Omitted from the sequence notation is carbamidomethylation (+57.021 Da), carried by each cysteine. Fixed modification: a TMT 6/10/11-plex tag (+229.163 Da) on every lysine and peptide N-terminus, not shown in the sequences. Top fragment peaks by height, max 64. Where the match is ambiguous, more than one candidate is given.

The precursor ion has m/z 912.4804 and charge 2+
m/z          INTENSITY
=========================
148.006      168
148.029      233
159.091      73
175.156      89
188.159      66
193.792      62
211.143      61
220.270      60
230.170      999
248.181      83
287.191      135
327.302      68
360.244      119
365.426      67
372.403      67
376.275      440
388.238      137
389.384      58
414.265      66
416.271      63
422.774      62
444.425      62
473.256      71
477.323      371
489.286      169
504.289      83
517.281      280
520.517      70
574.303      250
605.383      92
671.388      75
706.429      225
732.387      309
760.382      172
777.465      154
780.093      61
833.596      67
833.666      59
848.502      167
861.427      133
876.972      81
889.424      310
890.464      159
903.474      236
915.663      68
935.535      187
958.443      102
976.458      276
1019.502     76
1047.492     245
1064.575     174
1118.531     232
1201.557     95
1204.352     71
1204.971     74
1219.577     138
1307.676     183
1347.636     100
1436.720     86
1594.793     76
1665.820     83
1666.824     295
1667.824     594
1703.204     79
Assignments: 159.091 is Imm-W; 230.170 is cleaved tag; 287.191 is b1; 360.244 is a2; 376.275 is y1; 388.238 is b2; 477.323 is y2; 489.286 is a3; 517.281 is b3; 574.303 is b4; 605.383 is y3; 706.429 is y4; 732.387 is a5; 760.382 is b5; 777.465 is y5; 848.502 is y6; 861.427 is a6; 889.424 is b6; 903.474 is prec-H2O++; 935.535 is y7; 958.443 is b7-H2O; 976.458 is b7; 1019.502 is a8; 1047.492 is b8; 1064.575 is y8; 1118.531 is b9; 1201.557 is b10-H2O; 1219.577 is b10; 1307.676 is y10; 1347.636 is b11; 1436.720 is y11
Likeliest peptide: GTEGWESAATQTK
Reliability: 99%
Calculated mass: 1822.9467 Da | Mass error: -0.2 ppm | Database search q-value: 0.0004 | Observed mass: 1822.946 Da | Order not shown by the fragments: none

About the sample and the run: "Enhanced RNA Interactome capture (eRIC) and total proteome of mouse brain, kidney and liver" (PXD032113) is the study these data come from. The sample originates from Mus musculus. The sample: strain: C57BL/6J; genotype: wild type. enzyme=trypsin. Data were collected on Orbitrap Fusion Lumos.